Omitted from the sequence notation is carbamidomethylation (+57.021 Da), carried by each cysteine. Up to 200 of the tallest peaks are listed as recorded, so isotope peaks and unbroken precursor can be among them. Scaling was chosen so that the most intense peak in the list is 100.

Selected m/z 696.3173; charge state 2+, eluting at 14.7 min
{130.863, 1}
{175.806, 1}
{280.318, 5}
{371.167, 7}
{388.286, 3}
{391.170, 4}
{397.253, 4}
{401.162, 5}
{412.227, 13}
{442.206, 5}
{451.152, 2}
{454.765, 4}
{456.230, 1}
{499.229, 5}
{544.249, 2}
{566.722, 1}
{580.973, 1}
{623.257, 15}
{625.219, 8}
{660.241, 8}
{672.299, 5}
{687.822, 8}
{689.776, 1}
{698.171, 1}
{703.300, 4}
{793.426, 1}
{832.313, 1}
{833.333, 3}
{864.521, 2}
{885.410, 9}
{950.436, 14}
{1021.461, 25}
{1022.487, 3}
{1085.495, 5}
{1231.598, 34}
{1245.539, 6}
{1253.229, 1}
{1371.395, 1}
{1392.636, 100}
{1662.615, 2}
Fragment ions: b3 = 371.167, y3 = 397.253, b4 = 442.206, b9++ = 566.722, b10++ = 623.257, int. PIATCE = 672.299, parent-NH3++ = 687.822, b6 = 703.300, b7 = 832.313, y7 = 950.436, y8 = 1021.461, y10 = 1231.598, b10 = 1245.539
Sequence: CPIATCEYHLK 99%
Precursor error: -12.4 ppm
Explained intensity: 40%
Cleavages seen: 8 of 10
Organism: Periconia digitata

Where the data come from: Sample organism: Periconia digitata. The sample: strain: Y3 (CNCM I-4278); material: mycelium. Protein cleavage by trypsin. The measurements were made on timsTOF Pro.